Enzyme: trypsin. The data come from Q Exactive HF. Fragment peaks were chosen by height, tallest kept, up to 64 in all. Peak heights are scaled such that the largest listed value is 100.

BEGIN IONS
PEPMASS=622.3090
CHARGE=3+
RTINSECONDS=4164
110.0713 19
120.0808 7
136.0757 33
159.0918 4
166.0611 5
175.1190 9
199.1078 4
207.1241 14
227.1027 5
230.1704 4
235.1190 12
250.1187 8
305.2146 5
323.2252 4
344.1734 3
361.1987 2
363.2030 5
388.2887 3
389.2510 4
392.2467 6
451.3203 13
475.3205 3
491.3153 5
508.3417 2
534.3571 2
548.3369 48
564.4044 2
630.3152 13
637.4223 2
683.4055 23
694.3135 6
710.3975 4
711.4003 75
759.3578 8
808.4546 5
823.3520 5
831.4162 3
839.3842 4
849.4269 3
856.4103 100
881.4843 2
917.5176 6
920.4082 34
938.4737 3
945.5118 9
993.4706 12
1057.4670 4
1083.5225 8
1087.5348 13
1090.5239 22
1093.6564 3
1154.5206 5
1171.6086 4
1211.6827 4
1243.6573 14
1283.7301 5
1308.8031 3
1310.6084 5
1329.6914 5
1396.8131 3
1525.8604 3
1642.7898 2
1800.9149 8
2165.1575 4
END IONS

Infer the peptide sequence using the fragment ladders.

The uncharged mass of the precursor at m/z 622.3090 (3+) is 1863.905 Da.

y ladder from the C-terminus, baseline water + proton = 19.018:
y1 175.1190: +156.1012 = R
y2 361.1987: +186.0797 = W
y4 694.3135: +333.1148 = a mass that would fit M(+15.99) + W
y5 823.3520: +129.0385 = E
y6 920.4082: +97.0562 = P
y7 1057.4670: +137.0588 = H
y8 1154.5206: +97.0536 = P
Final y -> MH+: 710.39 = a stretch that the mass alone does not identify

For the b series, read from the N-terminus and start from a proton (1.007):
b1 392.2467: +391.2394 = S with the terminal +304.21
b2 491.3153: +99.0686 = V
b3 548.3369: +57.0216 = G
b4 711.4003: +163.0634 = Y
b5 808.4546: +97.0543 = P
b6 945.5118: +137.0572 = H
b8 1171.6086: +226.0968 = a mass that would fit E + P

The steps fix [+304.2071]-SVGYPHPE<gap 333.1148>WR, where a mass stands for residues that they leave open.

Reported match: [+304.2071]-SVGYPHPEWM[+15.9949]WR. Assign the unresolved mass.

The gap of 333.1148 is WM[+15.9949], calculated 333.115.
Peptide mass: 1863.905 Da (calculated).

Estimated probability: 99%
Annotation: y1 at 175.12, y2 at 361.20, y4 at 694.31, y5 at 823.35, y6 at 920.41, y7 at 1057.47, y8 at 1154.52, b1 at 392.25, b2 at 491.32, b3 at 548.34, b4 at 711.40, b5 at 808.45, b6 at 945.51, b8 at 1171.61, y2-17 at 344.17, y4-64 at 630.32, y5-64 at 759.36, y6-64 at 856.41, y7-64 at 993.47, y8-64 at 1090.52, y10-64 at 1310.61, a4 at 683.41, a6 at 917.52, int. PE-28 at 199.11, int. PH-28 at 207.12, int. PE at 227.10, int. PH at 235.12, immonium H at 110.07, immonium Y at 136.08, immonium W at 159.09, tag ion at 305.21